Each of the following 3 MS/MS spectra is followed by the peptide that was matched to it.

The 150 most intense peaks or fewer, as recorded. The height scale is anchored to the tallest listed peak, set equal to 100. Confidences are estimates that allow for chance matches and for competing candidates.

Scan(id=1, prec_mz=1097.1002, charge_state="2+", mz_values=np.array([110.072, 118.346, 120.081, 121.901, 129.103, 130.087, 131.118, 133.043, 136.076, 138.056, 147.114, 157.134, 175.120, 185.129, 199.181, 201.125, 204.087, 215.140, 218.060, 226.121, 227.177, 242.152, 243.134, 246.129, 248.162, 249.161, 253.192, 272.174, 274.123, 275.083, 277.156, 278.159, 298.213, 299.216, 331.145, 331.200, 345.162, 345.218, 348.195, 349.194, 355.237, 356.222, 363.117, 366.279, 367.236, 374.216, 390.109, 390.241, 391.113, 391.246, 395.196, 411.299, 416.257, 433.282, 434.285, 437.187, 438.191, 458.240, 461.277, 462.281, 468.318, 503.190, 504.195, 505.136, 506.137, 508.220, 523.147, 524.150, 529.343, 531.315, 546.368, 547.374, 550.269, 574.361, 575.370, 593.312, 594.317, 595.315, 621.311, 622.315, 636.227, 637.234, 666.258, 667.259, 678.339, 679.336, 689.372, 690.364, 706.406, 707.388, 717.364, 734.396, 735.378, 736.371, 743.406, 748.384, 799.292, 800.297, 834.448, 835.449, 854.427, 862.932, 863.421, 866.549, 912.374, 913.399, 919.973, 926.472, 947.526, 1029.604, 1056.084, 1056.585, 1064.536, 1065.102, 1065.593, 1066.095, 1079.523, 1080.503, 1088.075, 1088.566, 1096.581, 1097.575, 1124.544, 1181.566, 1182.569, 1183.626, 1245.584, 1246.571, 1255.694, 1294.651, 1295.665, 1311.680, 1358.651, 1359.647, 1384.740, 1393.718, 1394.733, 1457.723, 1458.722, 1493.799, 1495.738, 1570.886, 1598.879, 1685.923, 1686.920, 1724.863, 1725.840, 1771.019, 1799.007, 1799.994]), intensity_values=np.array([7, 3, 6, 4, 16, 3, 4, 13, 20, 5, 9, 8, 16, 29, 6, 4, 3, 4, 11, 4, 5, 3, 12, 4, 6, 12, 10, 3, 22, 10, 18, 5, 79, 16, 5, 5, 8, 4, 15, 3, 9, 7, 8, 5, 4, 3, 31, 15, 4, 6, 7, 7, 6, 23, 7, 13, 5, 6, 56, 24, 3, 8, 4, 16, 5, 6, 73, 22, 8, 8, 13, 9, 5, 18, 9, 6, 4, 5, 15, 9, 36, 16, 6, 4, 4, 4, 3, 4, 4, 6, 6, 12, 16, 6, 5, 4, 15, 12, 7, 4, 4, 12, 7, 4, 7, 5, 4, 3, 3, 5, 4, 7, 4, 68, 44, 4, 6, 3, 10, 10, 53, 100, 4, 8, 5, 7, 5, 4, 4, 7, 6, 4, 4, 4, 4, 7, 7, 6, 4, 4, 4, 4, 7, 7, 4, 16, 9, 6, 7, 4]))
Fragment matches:
147.114,y1
248.162,y2
395.196,y3
595.315,y5
227.177,b2
355.237,b3
468.318,b4
866.549,b7
1029.604,b8
1384.740,b11
743.406,b12 2+
1598.879,b13
1685.923,b14
1799.007,b15
129.103,y1-H2O
130.087,y1-NH3
331.200,y3-CH4SO
531.315,y5-CH4SO
734.396,b12-H2O 2+
834.448,b14-H2O 2+
199.181,a2
1570.886,a13
1771.019,a15
1065.102,precursor-CH4SO 2+
136.076,imm Y
1686.920,b14 isotope
Call: LLQIIERYPEETLSLM(+15.99)TK
Est. probability: 90%
Next best: -
Backbone bonds with an ion: 12 of 17; Protein match: DNA-dependent protein kinase catalytic subunit (PRKDC, P78527); Position in protein: 3468-3485

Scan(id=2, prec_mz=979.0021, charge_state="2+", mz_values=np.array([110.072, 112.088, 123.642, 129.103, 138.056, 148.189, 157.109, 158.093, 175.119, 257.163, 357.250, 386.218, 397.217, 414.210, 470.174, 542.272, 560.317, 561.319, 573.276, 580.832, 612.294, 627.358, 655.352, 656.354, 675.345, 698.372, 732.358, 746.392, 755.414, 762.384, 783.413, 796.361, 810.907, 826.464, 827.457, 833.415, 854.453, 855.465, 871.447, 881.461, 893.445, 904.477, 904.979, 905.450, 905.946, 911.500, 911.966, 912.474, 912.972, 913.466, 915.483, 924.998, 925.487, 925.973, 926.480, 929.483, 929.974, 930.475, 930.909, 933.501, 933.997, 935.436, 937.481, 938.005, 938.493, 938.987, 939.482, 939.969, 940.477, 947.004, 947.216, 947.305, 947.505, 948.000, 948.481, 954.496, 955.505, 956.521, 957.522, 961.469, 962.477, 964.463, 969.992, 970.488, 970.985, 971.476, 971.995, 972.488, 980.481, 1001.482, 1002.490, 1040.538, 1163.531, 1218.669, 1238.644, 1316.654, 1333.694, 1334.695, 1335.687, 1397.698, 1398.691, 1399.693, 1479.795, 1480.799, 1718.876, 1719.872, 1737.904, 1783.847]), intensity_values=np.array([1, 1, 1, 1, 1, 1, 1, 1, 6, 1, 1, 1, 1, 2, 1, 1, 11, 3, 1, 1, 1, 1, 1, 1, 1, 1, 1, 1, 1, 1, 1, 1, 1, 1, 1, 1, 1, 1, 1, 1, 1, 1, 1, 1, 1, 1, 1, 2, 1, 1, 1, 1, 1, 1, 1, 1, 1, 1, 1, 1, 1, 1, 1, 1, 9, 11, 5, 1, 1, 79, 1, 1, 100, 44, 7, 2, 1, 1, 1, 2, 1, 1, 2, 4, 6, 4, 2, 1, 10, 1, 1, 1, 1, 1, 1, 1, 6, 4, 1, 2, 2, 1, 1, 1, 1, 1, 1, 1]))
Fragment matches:
175.119,y1
560.317,y5
675.345,y6
956.521,y9
414.210,b3
542.272,b4
655.352,b5
783.413,b6
854.453,b7
1001.482,b8
1397.698,b12
157.109,y1-H2O
158.093,y1-NH3
257.163,y2-NH3
1479.795,y14-CH4SO
1218.669,b11-CH4SO
1333.694,b12-CH4SO
833.415,b15-H2O 2+
1718.876,b16-CH4SO
386.218,a3
627.358,a5
755.414,a6
947.004,precursor-CH4SO 2+
969.992,precursor-H2O 2+
970.488,precursor-NH3 2+
112.088,imm R-NH3
561.319,y5 isotope
656.354,b5 isotope
947.505,precursor-CH4SO 2+ isotope
948.000,precursor-CH4SO 2+ 2nd isotope
957.522,y9 isotope
970.985,precursor-NH3 2+ isotope
1002.490,b8 isotope
1334.695,b12-CH4SO isotope
1335.687,b12-CH4SO 2nd isotope
1398.691,b12 isotope
1399.693,b12 2nd isotope
1480.799,y14-CH4SO isotope
1719.872,b16-CH4SO isotope
Call: RQEQIQAM(+15.99)PLADSQAVR
Est. probability: 90%
Next best: -
Backbone bonds with an ion: 9 of 16; Protein match: Plectin (PLEC, Q15149); Position in protein: 1366-1382

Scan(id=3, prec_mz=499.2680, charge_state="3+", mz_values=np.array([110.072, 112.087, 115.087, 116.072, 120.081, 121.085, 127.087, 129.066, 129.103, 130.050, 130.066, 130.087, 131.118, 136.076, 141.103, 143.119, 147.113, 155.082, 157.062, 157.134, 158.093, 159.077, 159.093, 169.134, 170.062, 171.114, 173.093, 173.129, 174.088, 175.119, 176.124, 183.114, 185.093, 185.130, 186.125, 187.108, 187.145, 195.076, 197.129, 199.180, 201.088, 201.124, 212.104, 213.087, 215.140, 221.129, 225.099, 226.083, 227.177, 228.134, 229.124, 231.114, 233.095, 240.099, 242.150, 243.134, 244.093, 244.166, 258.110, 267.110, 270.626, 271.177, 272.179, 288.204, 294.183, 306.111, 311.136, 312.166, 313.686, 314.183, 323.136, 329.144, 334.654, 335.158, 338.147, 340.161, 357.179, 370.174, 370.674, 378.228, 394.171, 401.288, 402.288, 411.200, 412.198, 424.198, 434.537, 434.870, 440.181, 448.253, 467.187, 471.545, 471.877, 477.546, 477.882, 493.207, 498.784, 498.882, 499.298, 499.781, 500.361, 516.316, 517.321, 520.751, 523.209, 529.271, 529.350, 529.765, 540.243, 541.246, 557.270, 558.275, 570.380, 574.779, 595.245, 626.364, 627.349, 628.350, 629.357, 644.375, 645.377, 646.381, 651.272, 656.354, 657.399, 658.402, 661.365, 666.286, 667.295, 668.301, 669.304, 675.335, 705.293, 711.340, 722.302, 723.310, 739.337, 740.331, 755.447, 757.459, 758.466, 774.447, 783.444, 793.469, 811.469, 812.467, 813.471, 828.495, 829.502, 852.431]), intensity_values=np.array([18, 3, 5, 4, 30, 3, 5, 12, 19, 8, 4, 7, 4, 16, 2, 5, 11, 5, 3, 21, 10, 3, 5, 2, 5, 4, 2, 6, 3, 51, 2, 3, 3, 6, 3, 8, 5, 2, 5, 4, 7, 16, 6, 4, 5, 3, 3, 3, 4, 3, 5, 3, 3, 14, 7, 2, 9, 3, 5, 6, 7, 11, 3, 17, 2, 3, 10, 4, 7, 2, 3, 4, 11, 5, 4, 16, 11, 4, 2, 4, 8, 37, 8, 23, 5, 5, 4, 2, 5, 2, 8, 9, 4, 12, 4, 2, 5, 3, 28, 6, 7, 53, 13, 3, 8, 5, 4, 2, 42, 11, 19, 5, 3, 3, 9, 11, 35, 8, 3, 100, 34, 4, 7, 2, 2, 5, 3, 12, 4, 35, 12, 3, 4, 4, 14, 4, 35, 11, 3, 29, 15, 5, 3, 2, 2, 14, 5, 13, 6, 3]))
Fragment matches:
147.113,y1
668.301,y5
334.654,y5 2+
739.337,y6
370.174,y6 2+
852.431,y7
201.124,b2
757.459,b7
828.495,b8
675.335,b12 2+
129.103,y1-H2O
130.087,y1-NH3
651.272,y5-NH3
183.114,b2-H2O
173.129,a2
335.158,y5 2+ isotope
370.674,y6 2+ isotope
669.304,y5 isotope
758.466,b7 isotope
829.502,b8 isotope
Call: ISKDLSIAVQM(+15.99)M(+15.99)K
Est. probability: 85%
Next best: -
Backbone bonds with an ion: 5 of 12; Protein match: Probable ATP-dependent RNA helicase DDX60-like (DDX60L, Q5H9U9); Position in protein: 646-658

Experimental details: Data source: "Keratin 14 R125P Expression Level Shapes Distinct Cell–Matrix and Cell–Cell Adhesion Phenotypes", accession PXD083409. organism=Homo sapiens. Experimental condition: material: integrin adhesion complexes from keratinocytes; time: 72 h culture; extract: DTBP-crosslinked integrin adhesion complex isolation, in-gel trypsin digestion. Digestion protease: trypsin. Spectra were acquired on Q Exactive HF.